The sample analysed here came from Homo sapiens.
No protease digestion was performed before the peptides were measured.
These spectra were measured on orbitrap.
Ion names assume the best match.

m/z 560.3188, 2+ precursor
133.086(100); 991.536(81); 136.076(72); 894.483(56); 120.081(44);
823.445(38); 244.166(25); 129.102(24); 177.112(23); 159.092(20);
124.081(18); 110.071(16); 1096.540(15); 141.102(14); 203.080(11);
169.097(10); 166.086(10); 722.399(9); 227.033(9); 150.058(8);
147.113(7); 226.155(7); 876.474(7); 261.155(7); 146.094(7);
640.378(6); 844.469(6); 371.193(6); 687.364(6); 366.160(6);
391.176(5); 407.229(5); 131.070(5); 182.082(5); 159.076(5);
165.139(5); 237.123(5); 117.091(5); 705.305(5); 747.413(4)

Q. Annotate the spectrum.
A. 166.086 [y1+ +F], 722.399 [y5+], 823.445 [y6+ +T], 894.483 [y7+ +A], 991.536 [y8+ +P], 226.155 [b2+ +KP], 876.474 [y7-H2O+], 371.193 [internal PATT], 640.378 [internal PATTIR], 120.081 [immonium F], 159.092 [immonium W]

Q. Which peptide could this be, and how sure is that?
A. KPATTIRWF [confident]